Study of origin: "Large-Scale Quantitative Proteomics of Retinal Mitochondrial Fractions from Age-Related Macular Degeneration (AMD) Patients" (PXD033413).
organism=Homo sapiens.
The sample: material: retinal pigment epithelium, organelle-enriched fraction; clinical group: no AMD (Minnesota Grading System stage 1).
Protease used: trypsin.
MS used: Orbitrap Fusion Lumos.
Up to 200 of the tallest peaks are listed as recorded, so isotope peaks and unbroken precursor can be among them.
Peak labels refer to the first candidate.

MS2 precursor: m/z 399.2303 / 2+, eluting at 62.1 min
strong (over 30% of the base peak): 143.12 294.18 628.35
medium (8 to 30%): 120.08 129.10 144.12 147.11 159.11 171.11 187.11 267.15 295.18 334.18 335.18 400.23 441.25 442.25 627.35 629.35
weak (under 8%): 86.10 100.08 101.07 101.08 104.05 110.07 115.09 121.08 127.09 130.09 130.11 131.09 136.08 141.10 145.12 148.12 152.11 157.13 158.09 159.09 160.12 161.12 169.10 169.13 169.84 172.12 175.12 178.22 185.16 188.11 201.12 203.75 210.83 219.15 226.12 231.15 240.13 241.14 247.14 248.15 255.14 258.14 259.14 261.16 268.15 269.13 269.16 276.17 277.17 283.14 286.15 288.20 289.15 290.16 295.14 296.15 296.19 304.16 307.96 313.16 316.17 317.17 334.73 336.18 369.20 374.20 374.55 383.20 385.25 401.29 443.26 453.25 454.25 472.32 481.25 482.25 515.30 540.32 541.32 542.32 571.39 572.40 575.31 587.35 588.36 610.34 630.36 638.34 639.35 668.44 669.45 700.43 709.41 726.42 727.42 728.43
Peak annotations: 147.11 (y(1) +K), 294.18 (y(2) +F), 441.25 (y(3) +F), 540.32 (y(4) +V), 627.35 (y(5) +S), 171.11 (b(2) +AV), 258.14 (b(3) +S), 129.10 (y(1)-H2O), 130.09 (y(1)-NH3), 276.17 (y(2)-H2O), 240.13 (b(3)-H2O), 143.12 (a(2)), 159.11 (int(VS-CO)), 169.10 (int(VS-H2O)), 187.11 (int(VS)), 219.15 (int(VF-CO)), 247.14 (int(VF)), 267.15 (int(FF-CO)), 295.14 (int(FF)), 316.17 (int(SVF-H2O)), 334.18 (int(SVF)), 120.08 (F immonium), 121.08 (F immonium isotope), 130.11 (y(1)-H2O isotope), 131.09 (y(1)-NH3 isotope), 144.12 (a(2) isotope), 145.12 (a(2) 2nd isotope), 148.12 (y(1) isotope), 160.12 (int(VS-CO) isotope), 161.12 (int(VS-CO) 2nd isotope), 172.12 (b(2) isotope), 188.11 (int(VS) isotope), 241.14 (b(3)-H2O isotope), 248.15 (int(VF) isotope)
Assignment: AVSVFFK (confident)
PTMs: none
Elemental formula: C40H60N8O9
Mass error: -2.9 ppm
Explained intensity: 59%
Backbone bonds with an ion: 5 of 6
Taxon: Homo sapiens
Stretches of unproven order: A1-V2